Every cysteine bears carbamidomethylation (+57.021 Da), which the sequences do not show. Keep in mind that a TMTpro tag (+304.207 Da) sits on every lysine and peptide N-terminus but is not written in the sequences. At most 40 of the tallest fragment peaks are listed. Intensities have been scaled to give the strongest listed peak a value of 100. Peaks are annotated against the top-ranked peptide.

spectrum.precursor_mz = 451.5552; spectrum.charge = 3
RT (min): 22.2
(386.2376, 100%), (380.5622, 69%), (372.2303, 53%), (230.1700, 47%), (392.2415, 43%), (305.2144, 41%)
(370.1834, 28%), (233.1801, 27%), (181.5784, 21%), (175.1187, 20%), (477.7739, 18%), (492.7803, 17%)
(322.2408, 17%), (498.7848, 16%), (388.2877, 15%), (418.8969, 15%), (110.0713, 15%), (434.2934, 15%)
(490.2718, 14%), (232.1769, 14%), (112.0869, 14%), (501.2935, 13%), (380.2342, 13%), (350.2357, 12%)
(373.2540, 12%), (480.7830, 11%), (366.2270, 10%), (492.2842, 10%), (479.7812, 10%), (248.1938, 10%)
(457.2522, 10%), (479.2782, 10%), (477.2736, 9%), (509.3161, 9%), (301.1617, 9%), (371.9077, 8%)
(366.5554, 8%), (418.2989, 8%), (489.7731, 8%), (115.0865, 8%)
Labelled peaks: y1+ +R = 175.1187, b1+ +L = 418.2989, y3-H3PO4+ = 301.1617, precursor-H3PO4+++ = 418.8969, immonium R-NH3 = 112.0869, cleaved tag = 305.2144
Peptide candidates:
1) LGRRS[+79.9663]GS[+79.9663]R 90%
Calculated monoisotopic mass: 1351.6448 Da; Error: -0.7 ppm; Bond coverage: 2 of 7; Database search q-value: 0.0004; From protein: Putative RNA-binding protein Luc7-like 1 (Luc7l, Q9CYI4); Species: Mus musculus

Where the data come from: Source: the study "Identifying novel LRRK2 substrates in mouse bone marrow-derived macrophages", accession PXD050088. organism=Mus musculus. Sample conditions: material: bone marrow-derived macrophages. Protease used: trypsin. Fragmentation by HCD; spectra measured on Orbitrap Eclipse.